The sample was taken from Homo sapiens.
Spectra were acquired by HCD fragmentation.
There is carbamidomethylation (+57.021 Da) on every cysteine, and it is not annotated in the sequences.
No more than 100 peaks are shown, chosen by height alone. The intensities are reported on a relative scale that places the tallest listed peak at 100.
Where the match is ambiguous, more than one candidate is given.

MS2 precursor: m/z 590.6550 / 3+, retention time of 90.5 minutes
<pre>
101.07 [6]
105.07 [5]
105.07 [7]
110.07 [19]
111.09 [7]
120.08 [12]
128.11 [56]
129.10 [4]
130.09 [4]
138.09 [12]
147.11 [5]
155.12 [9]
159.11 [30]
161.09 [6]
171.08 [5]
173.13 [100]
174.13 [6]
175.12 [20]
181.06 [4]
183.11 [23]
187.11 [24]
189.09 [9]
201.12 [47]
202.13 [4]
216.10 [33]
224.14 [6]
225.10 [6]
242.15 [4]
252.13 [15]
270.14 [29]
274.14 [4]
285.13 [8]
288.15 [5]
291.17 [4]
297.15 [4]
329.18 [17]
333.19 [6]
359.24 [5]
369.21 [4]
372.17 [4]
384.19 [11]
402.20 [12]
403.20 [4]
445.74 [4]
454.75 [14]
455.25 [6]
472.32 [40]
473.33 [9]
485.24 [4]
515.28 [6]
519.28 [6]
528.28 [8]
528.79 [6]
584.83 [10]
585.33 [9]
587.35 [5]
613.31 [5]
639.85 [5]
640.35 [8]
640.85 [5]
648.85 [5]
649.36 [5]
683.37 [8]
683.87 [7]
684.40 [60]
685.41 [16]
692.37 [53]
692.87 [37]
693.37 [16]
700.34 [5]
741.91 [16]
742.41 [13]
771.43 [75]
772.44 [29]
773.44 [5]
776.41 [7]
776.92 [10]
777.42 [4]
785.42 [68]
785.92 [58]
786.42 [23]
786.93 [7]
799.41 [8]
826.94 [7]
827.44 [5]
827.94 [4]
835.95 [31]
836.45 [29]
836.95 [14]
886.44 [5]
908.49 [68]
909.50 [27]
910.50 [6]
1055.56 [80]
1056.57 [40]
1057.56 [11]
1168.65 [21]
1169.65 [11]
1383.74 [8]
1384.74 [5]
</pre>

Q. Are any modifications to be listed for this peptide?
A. No modification to report.

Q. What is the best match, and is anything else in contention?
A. VTSVSQIFHSPDLAIR 99%

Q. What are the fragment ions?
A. Imm-Q 101.07, Imm-H 110.07, Imm-F 120.08, internal SV-CO 159.11, internal TS-CO 161.09, internal TS-H2O 171.08, a2 173.13, a2 iso1 174.13, y1 175.12, b2-H2O 183.11, internal SV 187.11, internal TS 189.09, b2 201.12, b2 iso1 202.13, internal SQ 216.10, internal HS 225.10, internal QI 242.15, b3-H2O 270.14, internal SVS 274.14, internal FH 285.13, b3 288.15, internal SQI 329.18, y3 359.24, b4-H2O 369.21, internal FHS 372.17, internal SVSQ 402.20, internal SVSQ iso1 403.20, y8-H2O++ 445.74, y8++ 454.75, y8++ iso1 455.25, y4 472.32, y4 iso1 473.33, y9-H2O++ 519.28, y9++ 528.28, y9++ iso1 528.79, y10++ 584.83, y10++ iso1 585.33, y5 587.35, y11-H2O++ 639.85, y11-NH3++ 640.35, y11-NH3++ iso1 640.85, y11++ 648.85, y11++ iso1 649.36, y12-H2O++ 683.37, y12-H2O++ iso1 683.87, y6 684.40, y6 iso1 685.41, y12++ 692.37, y12++ iso1 692.87, y12++ iso2 693.37, y13++ 741.91, y13++ iso1 742.41, y7 771.43, y7 iso1 772.44, y7 iso2 773.44, y14-H2O++ 776.41, y14-H2O++ iso1 776.92, y14-H2O++ iso2 777.42, y14++ 785.42, y14++ iso1 785.92, y14++ iso2 786.42, y14++ iso3 786.93, y15-H2O++ 826.94, y15-H2O++ iso1 827.44, y15-H2O++ iso2 827.94, y15++ 835.95, y15++ iso1 836.45, y15++ iso2 836.95, y8 908.49, y8 iso1 909.50, y8 iso2 910.50, y9 1055.56, y9 iso1 1056.57, y9 iso2 1057.56, y10 1168.65, y10 iso1 1169.65, y12 1383.74, y12 iso1 1384.74

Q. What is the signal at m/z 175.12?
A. m/z 175.12, ion y1, the last residue (R), charge 1+.

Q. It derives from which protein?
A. Plasma protease C1 inhibitor (SERPING1, P05155), residues 218 to 233.

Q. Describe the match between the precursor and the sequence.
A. Calc. m/z 590.6563, error -2.3 ppm.